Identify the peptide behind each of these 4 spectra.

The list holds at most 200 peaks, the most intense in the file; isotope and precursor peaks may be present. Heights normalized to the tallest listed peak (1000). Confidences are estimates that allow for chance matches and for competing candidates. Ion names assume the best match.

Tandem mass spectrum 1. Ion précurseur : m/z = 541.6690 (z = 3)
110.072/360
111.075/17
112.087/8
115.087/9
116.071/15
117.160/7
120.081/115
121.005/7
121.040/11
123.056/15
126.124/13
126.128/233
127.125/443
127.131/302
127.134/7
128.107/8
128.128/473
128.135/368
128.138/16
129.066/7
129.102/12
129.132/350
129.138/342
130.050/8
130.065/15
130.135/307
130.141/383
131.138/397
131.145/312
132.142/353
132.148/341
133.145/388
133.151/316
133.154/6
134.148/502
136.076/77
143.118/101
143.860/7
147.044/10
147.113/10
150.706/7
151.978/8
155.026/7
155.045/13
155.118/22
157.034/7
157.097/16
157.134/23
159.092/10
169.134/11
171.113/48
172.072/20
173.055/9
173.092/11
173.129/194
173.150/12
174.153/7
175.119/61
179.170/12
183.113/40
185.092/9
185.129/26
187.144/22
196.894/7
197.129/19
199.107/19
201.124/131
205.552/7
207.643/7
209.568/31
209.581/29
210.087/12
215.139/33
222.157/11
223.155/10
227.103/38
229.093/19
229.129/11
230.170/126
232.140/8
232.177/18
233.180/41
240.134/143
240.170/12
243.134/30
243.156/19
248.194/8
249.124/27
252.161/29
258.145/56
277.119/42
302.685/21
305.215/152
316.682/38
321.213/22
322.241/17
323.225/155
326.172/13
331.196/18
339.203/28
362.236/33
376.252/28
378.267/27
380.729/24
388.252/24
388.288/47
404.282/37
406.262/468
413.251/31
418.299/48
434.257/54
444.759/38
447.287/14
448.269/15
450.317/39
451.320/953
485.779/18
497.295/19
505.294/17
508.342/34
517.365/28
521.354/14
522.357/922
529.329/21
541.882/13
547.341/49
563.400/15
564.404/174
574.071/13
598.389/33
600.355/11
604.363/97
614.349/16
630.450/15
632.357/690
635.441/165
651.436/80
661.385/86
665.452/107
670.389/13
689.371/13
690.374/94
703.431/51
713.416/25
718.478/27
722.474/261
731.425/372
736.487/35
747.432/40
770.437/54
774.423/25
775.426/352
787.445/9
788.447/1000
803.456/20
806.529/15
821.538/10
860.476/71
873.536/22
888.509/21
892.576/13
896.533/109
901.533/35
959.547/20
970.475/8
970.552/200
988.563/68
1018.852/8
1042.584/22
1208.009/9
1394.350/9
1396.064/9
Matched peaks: [(451.32, "y1 +K[+304.2071]"), (522.36, "y2 +A"), (635.44, "y3 +L"), (722.47, "y4 +S"), (892.58, "y6 +GI"), (406.26, "b1 +[+304.2071]-T"), (632.36, "b3 +PE"), (731.43, "b4 +V"), (788.45, "b5 +G"), (901.53, "b6 +I"), (988.56, "b7 +S"), (614.35, "b3-H2O"), (713.42, "b4-H2O"), (770.44, "b5-H2O"), (970.55, "b7-H2O"), (378.27, "a1"), (604.36, "a3"), (703.43, "a4"), (873.54, "a6"), (129.10, "int(VG-CO)"), (143.12, "int(GI-CO)"), (157.10, "int(VG)"), (157.13, "int(LA-CO)"), (171.11, "int(GI)"), (173.13, "int(IS-CO)"), (183.11, "int(IS-H2O)"), (185.13, "int(LA)"), (199.11, "int(PE-CO)"), (201.12, "int(IS)"), (227.10, "int(PE)"), (240.13, "int(GIS-H2O)"), (258.15, "int(GIS)"), (326.17, "int(PEV)"), (305.22, "whole tag"), (126.12, "tag reporter"), (126.13, "tag reporter"), (127.13, "tag reporter"), (127.13, "tag reporter"), (127.13, "tag reporter"), (128.13, "tag reporter"), (128.14, "tag reporter"), (128.14, "tag reporter"), (129.13, "tag reporter"), (129.14, "tag reporter"), (130.14, "tag reporter"), (130.14, "tag reporter"), (131.14, "tag reporter"), (131.15, "tag reporter"), (132.14, "tag reporter"), (132.15, "tag reporter"), (133.15, "tag reporter"), (133.15, "tag reporter"), (133.15, "tag reporter"), (134.15, "tag reporter")]
Possible identities:
- [+304.2071]-TPEVGISLAK[+304.2071], probability 99%

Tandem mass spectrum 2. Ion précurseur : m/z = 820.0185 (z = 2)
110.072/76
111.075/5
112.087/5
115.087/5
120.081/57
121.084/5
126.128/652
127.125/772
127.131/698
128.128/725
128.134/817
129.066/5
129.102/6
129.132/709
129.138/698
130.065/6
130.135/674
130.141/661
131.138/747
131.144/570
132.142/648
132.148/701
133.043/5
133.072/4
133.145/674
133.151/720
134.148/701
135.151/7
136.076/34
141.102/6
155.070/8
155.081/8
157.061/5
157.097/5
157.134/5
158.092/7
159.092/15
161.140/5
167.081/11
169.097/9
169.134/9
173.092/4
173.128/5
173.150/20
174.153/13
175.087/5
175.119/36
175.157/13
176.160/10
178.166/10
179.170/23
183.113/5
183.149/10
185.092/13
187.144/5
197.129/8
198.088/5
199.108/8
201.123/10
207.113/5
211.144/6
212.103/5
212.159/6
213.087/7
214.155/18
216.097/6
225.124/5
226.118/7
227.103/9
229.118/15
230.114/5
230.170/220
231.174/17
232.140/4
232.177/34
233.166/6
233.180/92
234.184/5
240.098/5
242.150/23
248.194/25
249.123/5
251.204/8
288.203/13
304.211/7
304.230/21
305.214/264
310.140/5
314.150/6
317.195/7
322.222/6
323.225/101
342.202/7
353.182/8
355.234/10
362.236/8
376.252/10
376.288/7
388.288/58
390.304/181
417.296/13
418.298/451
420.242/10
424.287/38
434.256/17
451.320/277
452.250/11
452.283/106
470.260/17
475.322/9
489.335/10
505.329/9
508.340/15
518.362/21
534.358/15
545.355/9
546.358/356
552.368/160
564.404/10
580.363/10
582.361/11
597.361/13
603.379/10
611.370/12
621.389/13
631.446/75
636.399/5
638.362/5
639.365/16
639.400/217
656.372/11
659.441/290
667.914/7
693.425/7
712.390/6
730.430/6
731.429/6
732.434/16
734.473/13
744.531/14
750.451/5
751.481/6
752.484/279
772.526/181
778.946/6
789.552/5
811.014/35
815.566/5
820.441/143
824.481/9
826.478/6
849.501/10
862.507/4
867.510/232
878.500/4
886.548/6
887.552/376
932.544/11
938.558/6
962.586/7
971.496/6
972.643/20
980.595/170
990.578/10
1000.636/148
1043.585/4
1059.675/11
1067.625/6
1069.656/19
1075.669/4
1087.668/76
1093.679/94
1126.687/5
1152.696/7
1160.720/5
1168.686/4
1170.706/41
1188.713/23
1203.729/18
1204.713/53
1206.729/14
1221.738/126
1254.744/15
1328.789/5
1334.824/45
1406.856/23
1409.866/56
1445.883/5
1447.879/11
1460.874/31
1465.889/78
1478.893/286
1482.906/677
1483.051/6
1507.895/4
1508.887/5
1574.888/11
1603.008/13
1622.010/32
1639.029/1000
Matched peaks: [(451.32, "y1 +K[+304.2071]"), (552.37, "y2 +T"), (639.40, "y3 +S"), (752.48, "y4 +L"), (867.51, "y5 +D"), (434.26, "y5 2+"), (980.60, "y6 +I"), (1093.68, "y7 +I"), (1221.74, "y8 +Q"), (611.37, "y8 2+"), (418.30, "b1 +[+304.2071]-I"), (546.36, "b2 +Q"), (659.44, "b3 +I"), (772.53, "b4 +I"), (887.55, "b5 +D"), (1000.64, "b6 +L"), (1087.67, "b7 +S"), (1188.71, "b8 +T"), (534.36, "y2-H2O"), (621.39, "y3-H2O"), (734.47, "y4-H2O"), (849.50, "y5-H2O"), (962.59, "y6-H2O"), (1075.67, "y7-H2O"), (1203.73, "y8-H2O"), (1204.71, "y8-NH3"), (1069.66, "b7-H2O"), (1170.71, "b8-H2O"), (390.30, "a1"), (518.36, "a2"), (631.45, "a3"), (744.53, "a4"), (972.64, "a6"), (1059.68, "a7"), (1160.72, "a8"), (811.01, "parent-H2O 2+"), (1639.03, "parent"), (173.13, "int(LS-CO)"), (183.11, "int(LS-H2O)"), (201.12, "int(LS)"), (214.16, "int(QI-CO)"), (229.12, "int(ID)"), (242.15, "int(QI)"), (342.20, "int(IID)"), (355.23, "int(QII)"), (470.26, "int(QIID)"), (305.21, "whole tag"), (126.13, "tag reporter"), (127.13, "tag reporter"), (127.13, "tag reporter"), (128.13, "tag reporter"), (128.13, "tag reporter"), (129.13, "tag reporter"), (129.14, "tag reporter"), (130.14, "tag reporter"), (130.14, "tag reporter"), (131.14, "tag reporter"), (131.14, "tag reporter"), (132.14, "tag reporter"), (132.15, "tag reporter"), (133.15, "tag reporter"), (133.15, "tag reporter"), (134.15, "tag reporter"), (135.15, "tag reporter")]
Possible identities:
- [+304.2071]-IQIIDLSTK[+304.2071], probability 99%

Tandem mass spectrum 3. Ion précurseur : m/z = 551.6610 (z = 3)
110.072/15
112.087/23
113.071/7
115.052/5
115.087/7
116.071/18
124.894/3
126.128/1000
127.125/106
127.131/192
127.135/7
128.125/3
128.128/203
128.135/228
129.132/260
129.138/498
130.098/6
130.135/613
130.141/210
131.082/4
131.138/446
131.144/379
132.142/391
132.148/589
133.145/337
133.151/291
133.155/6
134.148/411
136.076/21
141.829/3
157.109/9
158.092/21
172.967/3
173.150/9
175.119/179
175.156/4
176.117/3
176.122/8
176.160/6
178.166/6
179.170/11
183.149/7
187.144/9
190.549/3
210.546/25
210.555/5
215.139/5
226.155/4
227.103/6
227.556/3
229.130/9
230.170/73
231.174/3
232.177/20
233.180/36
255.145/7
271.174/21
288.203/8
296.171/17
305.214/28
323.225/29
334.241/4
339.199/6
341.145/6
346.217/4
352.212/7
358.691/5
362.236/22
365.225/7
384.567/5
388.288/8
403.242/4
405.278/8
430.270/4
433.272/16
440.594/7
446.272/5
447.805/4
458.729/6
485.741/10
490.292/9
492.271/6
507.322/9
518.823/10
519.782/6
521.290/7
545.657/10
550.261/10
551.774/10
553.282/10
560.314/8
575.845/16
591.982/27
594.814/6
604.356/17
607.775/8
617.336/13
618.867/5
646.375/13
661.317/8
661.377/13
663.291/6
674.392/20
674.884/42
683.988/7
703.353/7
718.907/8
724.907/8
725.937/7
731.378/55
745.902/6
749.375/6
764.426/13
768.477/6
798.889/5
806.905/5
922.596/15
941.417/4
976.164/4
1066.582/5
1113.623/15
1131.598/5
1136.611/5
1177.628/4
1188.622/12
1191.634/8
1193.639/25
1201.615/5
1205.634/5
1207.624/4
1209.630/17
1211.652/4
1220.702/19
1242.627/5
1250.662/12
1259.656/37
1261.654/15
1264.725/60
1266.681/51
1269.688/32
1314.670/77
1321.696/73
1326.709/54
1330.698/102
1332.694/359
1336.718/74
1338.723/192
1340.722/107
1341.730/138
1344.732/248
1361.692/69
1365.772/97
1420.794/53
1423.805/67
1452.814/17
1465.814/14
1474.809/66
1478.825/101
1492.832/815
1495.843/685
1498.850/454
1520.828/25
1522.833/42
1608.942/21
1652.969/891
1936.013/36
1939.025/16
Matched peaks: [(175.12, "y1 +R"), (288.20, "y2 +I"), (446.27, "y4 +GT"), (560.31, "y6 +GG"), (617.34, "y7 +G"), (731.38, "y9 +GG"), (1220.70, "y11 +GK[+304.2071]"), (646.38, "y12 2+ +A"), (362.24, "b1 +[+304.2071]-G"), (433.27, "b2 +A"), (490.29, "b3 +G"), (922.60, "b4 +K[+304.2071]"), (518.82, "b6 2+ +GG"), (575.85, "b8 2+ +GG"), (604.36, "b9 2+ +G"), (1264.73, "b10 +G"), (1365.77, "b11 +T"), (157.11, "y1-H2O"), (158.09, "y1-NH3"), (271.17, "y2-NH3"), (334.24, "a1"), (405.28, "a2"), (545.66, "parent-H2O 3+"), (1652.97, "parent"), (112.09, "imm(R-NH3)"), (305.21, "whole tag"), (126.13, "tag reporter"), (127.13, "tag reporter"), (127.13, "tag reporter"), (127.14, "tag reporter"), (128.13, "tag reporter"), (128.13, "tag reporter"), (128.14, "tag reporter"), (129.13, "tag reporter"), (129.14, "tag reporter"), (130.14, "tag reporter"), (130.14, "tag reporter"), (131.14, "tag reporter"), (131.14, "tag reporter"), (132.14, "tag reporter"), (132.15, "tag reporter"), (133.15, "tag reporter"), (133.15, "tag reporter"), (133.16, "tag reporter"), (134.15, "tag reporter"), (176.12, "y1 isotope")]
Possible identities:
- [+304.2071]-GAGK[+304.2071]GGGGGGTIR, probability 90%

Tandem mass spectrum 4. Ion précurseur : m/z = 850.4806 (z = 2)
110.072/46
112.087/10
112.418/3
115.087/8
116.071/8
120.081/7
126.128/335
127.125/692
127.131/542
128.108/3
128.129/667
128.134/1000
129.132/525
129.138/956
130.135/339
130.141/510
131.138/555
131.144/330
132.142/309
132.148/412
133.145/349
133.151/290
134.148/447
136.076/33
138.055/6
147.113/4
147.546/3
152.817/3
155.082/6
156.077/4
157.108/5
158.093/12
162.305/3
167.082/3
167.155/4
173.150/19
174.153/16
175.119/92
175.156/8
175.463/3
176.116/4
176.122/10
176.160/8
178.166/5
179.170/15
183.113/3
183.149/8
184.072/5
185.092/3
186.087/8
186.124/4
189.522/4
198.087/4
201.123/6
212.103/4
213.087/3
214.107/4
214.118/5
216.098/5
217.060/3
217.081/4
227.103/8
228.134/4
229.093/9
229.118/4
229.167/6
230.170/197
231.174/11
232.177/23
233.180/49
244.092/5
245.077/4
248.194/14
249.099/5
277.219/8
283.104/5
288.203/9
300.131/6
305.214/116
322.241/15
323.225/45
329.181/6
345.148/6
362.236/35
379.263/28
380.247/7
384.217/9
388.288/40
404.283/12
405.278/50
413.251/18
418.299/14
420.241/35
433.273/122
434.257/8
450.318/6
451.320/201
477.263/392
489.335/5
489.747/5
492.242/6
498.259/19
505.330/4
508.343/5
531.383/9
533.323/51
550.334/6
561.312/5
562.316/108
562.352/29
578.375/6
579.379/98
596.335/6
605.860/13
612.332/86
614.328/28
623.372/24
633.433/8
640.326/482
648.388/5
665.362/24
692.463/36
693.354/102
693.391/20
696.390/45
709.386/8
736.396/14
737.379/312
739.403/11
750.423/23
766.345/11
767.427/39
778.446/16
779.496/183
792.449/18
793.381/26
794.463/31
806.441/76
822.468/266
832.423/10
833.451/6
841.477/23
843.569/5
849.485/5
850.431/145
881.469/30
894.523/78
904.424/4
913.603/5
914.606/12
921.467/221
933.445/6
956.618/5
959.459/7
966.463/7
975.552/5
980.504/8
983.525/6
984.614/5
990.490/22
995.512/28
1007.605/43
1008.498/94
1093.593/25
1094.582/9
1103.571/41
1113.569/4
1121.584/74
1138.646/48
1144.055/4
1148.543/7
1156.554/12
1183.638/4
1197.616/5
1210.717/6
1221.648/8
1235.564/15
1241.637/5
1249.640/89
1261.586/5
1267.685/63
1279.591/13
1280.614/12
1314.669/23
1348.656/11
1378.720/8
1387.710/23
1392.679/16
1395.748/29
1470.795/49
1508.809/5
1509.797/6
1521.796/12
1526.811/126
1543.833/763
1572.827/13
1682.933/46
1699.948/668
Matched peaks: [(451.32, "y1 +K[+304.2071]"), (579.38, "y2 +Q"), (692.46, "y3 +L"), (779.50, "y4 +S"), (894.52, "y5 +D"), (1007.61, "y6 +L"), (1138.65, "y7 +M"), (1267.69, "y8 +E"), (433.27, "b1 +[+304.2071]-Q"), (562.32, "b2 +E"), (693.35, "b3 +M"), (806.44, "b4 +L"), (921.47, "b5 +D"), (1008.50, "b6 +S"), (1121.58, "b7 +L"), (1249.64, "b8 +Q"), (562.35, "y2-NH3"), (561.31, "y7-NH3 2+"), (990.49, "b6-H2O"), (1103.57, "b7-H2O"), (405.28, "a1"), (665.36, "a3"), (778.45, "a4"), (980.50, "a6"), (1093.59, "a7"), (1221.65, "a8"), (841.48, "parent-H2O 2+"), (1699.95, "parent"), (329.18, "int(SLQ)"), (305.21, "whole tag"), (126.13, "tag reporter"), (127.13, "tag reporter"), (127.13, "tag reporter"), (128.13, "tag reporter"), (128.13, "tag reporter"), (129.13, "tag reporter"), (129.14, "tag reporter"), (130.14, "tag reporter"), (130.14, "tag reporter"), (131.14, "tag reporter"), (131.14, "tag reporter"), (132.14, "tag reporter"), (132.15, "tag reporter"), (133.15, "tag reporter"), (133.15, "tag reporter"), (134.15, "tag reporter")]
Possible identities:
- [+304.2071]-QEMLDSLQK[+304.2071], probability 99%

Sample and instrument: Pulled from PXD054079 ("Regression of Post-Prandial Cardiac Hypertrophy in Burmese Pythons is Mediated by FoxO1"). The sample analysed here came from Python bivittatus. Digested with trypsin. The peptides were measured on Q Exactive HF-X. Where isotope peaks gave a fragment's charge, it was converted to its singly charged m/z.